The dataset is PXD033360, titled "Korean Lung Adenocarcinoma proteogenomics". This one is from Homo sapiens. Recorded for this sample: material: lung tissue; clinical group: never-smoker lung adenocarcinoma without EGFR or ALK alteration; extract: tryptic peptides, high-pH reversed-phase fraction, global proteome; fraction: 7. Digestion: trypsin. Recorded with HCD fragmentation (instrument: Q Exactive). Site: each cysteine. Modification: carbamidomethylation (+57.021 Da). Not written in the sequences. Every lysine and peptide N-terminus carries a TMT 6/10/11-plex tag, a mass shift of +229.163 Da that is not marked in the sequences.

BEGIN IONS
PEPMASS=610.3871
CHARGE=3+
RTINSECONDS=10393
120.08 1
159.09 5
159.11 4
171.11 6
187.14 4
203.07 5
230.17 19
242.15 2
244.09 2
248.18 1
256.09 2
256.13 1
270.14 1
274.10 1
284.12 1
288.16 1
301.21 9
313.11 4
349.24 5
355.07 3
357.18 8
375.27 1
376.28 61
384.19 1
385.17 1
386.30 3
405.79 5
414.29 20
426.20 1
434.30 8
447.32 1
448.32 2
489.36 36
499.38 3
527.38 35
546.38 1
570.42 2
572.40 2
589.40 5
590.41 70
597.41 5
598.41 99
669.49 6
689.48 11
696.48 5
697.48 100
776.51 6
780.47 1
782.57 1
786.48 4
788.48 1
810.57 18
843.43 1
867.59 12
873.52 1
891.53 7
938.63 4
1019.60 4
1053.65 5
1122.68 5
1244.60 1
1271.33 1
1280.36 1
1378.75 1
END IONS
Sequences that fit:
1) ALLAVIGADSVTLK: very strong, 99%
Calculated monoisotopic mass: 1828.1439 Da
Error: -2.4 ppm
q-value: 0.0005
Protein match: U3 small nucleolar RNA-associated protein 6 homolog (UTP6, Q9NYH9)
Protein's organism: Homo sapiens
Observed mass: 1828.139 Da
Residues whose order the peaks leave open: none
Identified fragments: 171.11 [internal AV], 203.07 [internal DS], 230.17 [tag ion], 242.15 [internal IGA], 244.09 [internal GAD], 256.09 [internal ADS-H2O], 270.14 [internal SVT-H2O], 274.10 [internal ADS], 288.16 [internal SVT], 301.21 [b1], 357.18 [internal IGAD], 376.28 [y1], 386.30 [a2], 414.29 [b2], 489.36 [y2], 499.38 [a3], 527.38 [b3], 570.42 [a4], 572.40 [y3-H2O], 590.41 [y3], 598.41 [b4], 669.49 [a5], 689.48 [y4], 697.48 [b5], 776.51 [y5], 782.57 [a6], 810.57 [b6], 867.59 [b7], 873.52 [y6-H2O], 891.53 [y6], 938.63 [b8], 1019.60 [y8], 1053.65 [b9], 1122.68 [b10-H2O]